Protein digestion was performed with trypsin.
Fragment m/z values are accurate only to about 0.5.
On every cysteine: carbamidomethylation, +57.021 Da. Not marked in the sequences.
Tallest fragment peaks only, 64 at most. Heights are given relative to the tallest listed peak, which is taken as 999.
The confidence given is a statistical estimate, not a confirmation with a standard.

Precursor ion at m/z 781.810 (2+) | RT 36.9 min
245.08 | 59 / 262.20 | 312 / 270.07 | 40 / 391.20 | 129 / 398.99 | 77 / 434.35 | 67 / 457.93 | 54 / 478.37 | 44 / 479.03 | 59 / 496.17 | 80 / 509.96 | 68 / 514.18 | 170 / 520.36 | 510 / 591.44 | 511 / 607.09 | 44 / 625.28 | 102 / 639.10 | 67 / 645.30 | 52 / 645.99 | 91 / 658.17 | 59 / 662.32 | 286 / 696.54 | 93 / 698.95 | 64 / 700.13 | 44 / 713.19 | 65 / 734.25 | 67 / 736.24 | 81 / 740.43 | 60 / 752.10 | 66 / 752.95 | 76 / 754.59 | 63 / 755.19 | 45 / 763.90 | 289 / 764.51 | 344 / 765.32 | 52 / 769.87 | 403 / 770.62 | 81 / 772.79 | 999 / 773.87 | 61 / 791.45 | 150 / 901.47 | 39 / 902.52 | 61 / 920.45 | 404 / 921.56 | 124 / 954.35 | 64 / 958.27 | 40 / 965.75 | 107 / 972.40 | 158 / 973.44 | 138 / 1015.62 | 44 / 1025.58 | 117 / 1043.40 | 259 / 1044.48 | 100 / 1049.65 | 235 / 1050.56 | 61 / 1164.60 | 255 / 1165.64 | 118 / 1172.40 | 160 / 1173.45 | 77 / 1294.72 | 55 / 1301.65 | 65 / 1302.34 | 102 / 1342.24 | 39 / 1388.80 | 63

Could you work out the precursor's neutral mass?
Take the m/z, subtract 1.00728, multiply what remains by 2, and you get 1561.605 Da.

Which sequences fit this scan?
GPDEDEEEAAEESR
Chance of being right: 0.99

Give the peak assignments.
y2-NH3 at 245.08, y2 at 262.20, b3 at 270.07, y3 at 391.20, b5-H2O at 496.17, b5 at 514.18, y4 at 520.36, y5 at 591.44, b6-H2O at 625.28, y6-NH3 at 645.30, y6 at 662.32, parent-H2O 2+ at 772.79, y7 at 791.45, b8 at 901.47, y8-H2O at 902.52, y8 at 920.45, y8 isotope at 921.56, b9-H2O at 954.35, b9 at 972.40, b10-H2O at 1025.58, b10 at 1043.40, b10 isotope at 1044.48, y9 at 1049.65, y9 isotope at 1050.56, y10 at 1164.60, y10 isotope at 1165.64, b11 at 1172.40, b11 isotope at 1173.45, b12 at 1301.65

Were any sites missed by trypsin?
No missed sites.

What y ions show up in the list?
y2, y3, y4, y5, y6, y7, y8, y9 and y10.